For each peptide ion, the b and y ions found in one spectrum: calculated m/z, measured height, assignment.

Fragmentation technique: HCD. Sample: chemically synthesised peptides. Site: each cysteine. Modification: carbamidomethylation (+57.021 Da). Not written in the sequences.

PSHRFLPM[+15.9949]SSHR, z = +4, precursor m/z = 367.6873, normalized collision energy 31
{156.593, 9} = y2++
{175.119, 36} = y1
{185.092, 7} = b2
{200.109, 5} = y3++
{239.630, 4} = b4++
{243.625, 3} = y4++
{246.806, 4} = b6+++
{312.178, 32} = y2
{313.164, 14} = b5++
{365.669, 19} = y6++
{369.706, 100} = b6++
{399.210, 32} = y3
{418.232, 18} = b7++
{422.211, 4} = y7++
{428.552, 12} = y10+++
{457.563, 13} = y11+++
{478.252, 3} = b4
{486.242, 62} = y4
{491.750, 5} = b8++
{573.795, 7} = y9++
{625.320, 4} = b5
{633.277, 9} = y5
{730.330, 10} = y6
{738.405, 12} = b6

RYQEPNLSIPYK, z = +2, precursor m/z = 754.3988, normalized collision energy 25
{147.113, 7} = y1
{310.176, 5} = y2
{394.688, 1} = b6++
{407.229, 100} = y3
{448.230, 1} = b3
{451.230, 1} = b7++
{494.746, 3} = b8++
{520.313, 4} = y4
{551.288, 1} = b9++
{577.273, 7} = b4
{599.814, 1} = b10++
{607.345, 3} = y5
{720.429, 1} = y6
{788.369, 2} = b6
{901.453, 4} = b7
{931.525, 5} = y8
{988.485, 9} = b8
{1060.567, 1} = y9
{1101.569, 74} = b9
{1351.689, 1} = y11
{1361.685, 4} = b11

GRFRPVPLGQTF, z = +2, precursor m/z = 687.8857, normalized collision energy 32
{166.086, 12} = y1
{214.130, 5} = b2
{267.134, 18} = y2
{405.740, 2} = b7++
{462.282, 4} = b8++
{490.793, 10} = b9++
{517.299, 11} = b4
{554.822, 14} = b10++
{605.346, 13} = b11++
{614.352, 100} = b5
{659.375, 3} = y11++
{662.351, 20} = y6
{713.421, 5} = b6
{858.472, 4} = y8
{1014.573, 3} = y9
{1161.641, 7} = y10

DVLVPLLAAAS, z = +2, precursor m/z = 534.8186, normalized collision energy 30
{106.050, 21} = y1
{177.087, 32} = y2
{215.103, 92} = b2
{248.124, 4} = y3
{319.161, 3} = y4
{328.187, 100} = b3
{427.255, 24} = b4
{432.245, 4} = y5
{524.308, 2} = b5
{637.392, 9} = b6
{642.382, 33} = y7
{741.451, 6} = y8
{750.476, 16} = b7
{821.513, 18} = b8
{892.550, 7} = b9

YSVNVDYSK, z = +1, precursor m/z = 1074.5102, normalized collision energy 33
{147.113, 14} = y1
{234.145, 41} = y2
{251.103, 44} = b2
{350.171, 12} = b3
{397.208, 73} = y3
{464.214, 59} = b4
{512.235, 100} = y4
{563.282, 30} = b5
{611.304, 42} = y5
{678.309, 38} = b6
{725.346, 52} = y6
{824.415, 21} = y7
{841.373, 8} = b7
{911.447, 16} = y8
{928.405, 4} = b8

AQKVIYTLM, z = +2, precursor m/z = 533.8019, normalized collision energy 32
{150.058, 100} = y1
{200.103, 14} = b2
{263.142, 37} = y2
{328.198, 7} = b3
{352.211, 1} = b6++
{364.190, 2} = y3
{402.734, 3} = b7++
{427.266, 23} = b4
{527.253, 2} = y4
{540.350, 22} = b5
{703.414, 10} = b6
{804.461, 31} = b7
{867.501, 6} = y7
{917.545, 6} = b8

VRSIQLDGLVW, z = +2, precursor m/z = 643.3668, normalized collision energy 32
{205.097, 68} = y1
{256.177, 2} = b2
{292.679, 2} = b5++
{304.166, 29} = y2
{343.209, 1} = b3
{349.221, 2} = b6++
{406.735, 3} = b7++
{435.246, 8} = b8++
{456.293, 3} = b4
{491.788, 1} = b9++
{584.352, 15} = b5
{697.436, 6} = b6
{812.462, 28} = b7
{869.484, 72} = b8
{982.568, 100} = b9
{1081.636, 53} = b10

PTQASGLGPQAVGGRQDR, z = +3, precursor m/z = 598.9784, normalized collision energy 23
{175.119, 9} = y1
{199.108, 33} = b2
{327.166, 26} = b3
{398.203, 25} = b4
{485.235, 13} = b5
{542.286, 16} = y10++
{570.797, 47} = y11++
{627.339, 12} = y12++
{655.341, 12} = b7
{655.850, 44} = y13++
{699.366, 100} = y14++
{734.884, 98} = y15++
{798.914, 85} = y16++
{849.438, 35} = y17++

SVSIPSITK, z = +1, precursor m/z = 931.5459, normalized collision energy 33
{147.113, 3} = y1
{187.108, 8} = b2
{248.160, 12} = y2
{274.140, 19} = b3
{361.245, 7} = y3
{387.224, 3} = b4
{448.277, 5} = y4
{484.277, 1} = b5
{545.329, 100} = y5
{571.309, 2} = b6
{658.413, 5} = y6
{745.445, 7} = y7

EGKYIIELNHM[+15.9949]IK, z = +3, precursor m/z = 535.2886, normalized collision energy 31
{147.113, 51} = y1
{187.071, 4} = b2
{260.197, 18} = y2
{272.649, 32} = y4++
{296.160, 2} = b5++
{315.166, 12} = b3
{352.703, 2} = b6++
{386.213, 61} = y6++
{407.232, 44} = y3
{417.224, 4} = b7++
{450.734, 34} = y7++
{473.766, 2} = b8++
{478.230, 27} = b4
{507.276, 70} = y8++
{544.291, 75} = y4
{563.818, 44} = y9++
{591.314, 66} = b5
{599.317, 9} = b10++
{645.350, 71} = y10++
{658.334, 100} = y5
{672.834, 9} = b11++
{704.398, 20} = b6
{709.397, 9} = y11++
{729.376, 8} = b12++
{737.908, 10} = y12++
{771.418, 61} = y6
{833.440, 23} = b7
{900.461, 52} = y7
{946.524, 3} = b8
{1013.545, 19} = y8
{1060.567, 1} = b9
{1126.629, 3} = y9